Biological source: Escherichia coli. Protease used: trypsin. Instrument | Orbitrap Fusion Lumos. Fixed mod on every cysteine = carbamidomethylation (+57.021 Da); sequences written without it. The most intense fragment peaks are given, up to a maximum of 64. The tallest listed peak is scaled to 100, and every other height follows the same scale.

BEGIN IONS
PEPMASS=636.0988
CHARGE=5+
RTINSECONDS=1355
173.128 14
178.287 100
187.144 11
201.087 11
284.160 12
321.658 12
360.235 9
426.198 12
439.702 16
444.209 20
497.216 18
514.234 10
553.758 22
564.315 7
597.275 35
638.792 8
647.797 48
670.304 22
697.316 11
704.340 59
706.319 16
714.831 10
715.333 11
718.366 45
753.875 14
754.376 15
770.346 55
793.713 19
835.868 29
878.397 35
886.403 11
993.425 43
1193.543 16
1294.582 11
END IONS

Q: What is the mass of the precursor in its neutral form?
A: Using (m/z − 1.00728) × 5, the mass is 3175.458 Da.

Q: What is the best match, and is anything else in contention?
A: AEKDPEEGGMRPNQMVLTSIDCPTCGRK (prob. 99%)

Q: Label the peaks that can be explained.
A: 360.235 y3, 718.366 y6, 878.397 y7, 439.702 y7^2, 993.425 y8, 497.216 y8^2, 553.758 y9^2, 1193.543 y10, 597.275 y10^2, 1294.582 y11, 647.797 y11^2, 704.340 y12^2, 753.875 y13^2, 201.087 b2, 444.209 b4, 670.304 b6, 706.319 b13^2, 770.346 b14^2, 835.868 b15^2, 886.403 b24^3, 638.792 y11-18^2, 426.198 b4-18, 697.316 b13-18^2, 754.376 y13^2 M+1

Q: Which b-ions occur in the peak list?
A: b2, b4, b6, b13, b14, b15 and b24.

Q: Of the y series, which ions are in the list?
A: y3, y6, y7, y8, y9, y10, y11, y12 and y13.

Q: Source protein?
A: DNA topoisomerase 1 (topA, P06612), residues 578 to 605.